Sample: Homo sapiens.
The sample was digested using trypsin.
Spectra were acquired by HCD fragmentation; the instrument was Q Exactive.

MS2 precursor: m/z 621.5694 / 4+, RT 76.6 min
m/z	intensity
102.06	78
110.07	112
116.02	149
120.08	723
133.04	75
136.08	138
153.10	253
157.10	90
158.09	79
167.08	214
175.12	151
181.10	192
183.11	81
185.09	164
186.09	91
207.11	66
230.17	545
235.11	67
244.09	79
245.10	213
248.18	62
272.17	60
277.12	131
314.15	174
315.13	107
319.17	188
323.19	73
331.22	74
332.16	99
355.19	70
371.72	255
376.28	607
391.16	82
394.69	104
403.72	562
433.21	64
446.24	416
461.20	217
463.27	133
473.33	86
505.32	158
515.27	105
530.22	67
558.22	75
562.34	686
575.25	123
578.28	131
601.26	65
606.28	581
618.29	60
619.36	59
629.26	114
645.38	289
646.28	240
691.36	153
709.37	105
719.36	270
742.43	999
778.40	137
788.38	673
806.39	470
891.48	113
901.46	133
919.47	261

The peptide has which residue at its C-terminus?
It is lysine (K).

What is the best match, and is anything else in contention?
#1 (+229.16)-TDC(+57.02)LSLPSFENAIPM(+15.99)GEK(+229.16) (confidence 99%)

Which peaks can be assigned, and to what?
376.28 -> y1; 505.32 -> y2; 562.34 -> y3; 709.37 -> y4; 355.19 -> y4++; 403.72 -> y5++; 331.22 -> b1; 446.24 -> b2; 606.28 -> b3; 719.36 -> b4; 806.39 -> b5; 919.47 -> b6; 645.38 -> y4-CH4SO; 691.36 -> y4-H2O; 323.19 -> y4-CH4SO++; 742.43 -> y5-CH4SO; 371.72 -> y5-CH4SO++; 788.38 -> b5-H2O; 901.46 -> b6-H2O; 578.28 -> a3; 778.40 -> a5; 891.48 -> a6; 157.10 -> PS-CO internal; 158.09 -> NA-CO internal; 167.08 -> PS-H2O internal; 185.09 -> PS internal; 186.09 -> NA internal; 207.11 -> SF-CO internal; 235.11 -> SF internal; 244.09 -> EN internal; 245.10 -> PM(+15.99) internal; 277.12 -> FE internal; 314.15 -> PSF-H2O internal; 315.13 -> ENA internal; 332.16 -> PSF internal; 391.16 -> FEN internal; 461.20 -> PSFE internal; 575.25 -> PSFEN internal; 646.28 -> PSFENA internal; 102.06 -> imm E; 120.08 -> imm F; 133.04 -> imm C(cam); 230.17 -> whole tag

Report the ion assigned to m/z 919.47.
That's b6 at m/z 919.47, in other words the first 6 residues (TDCLSL), charge 1+.

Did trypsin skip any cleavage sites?
None were missed.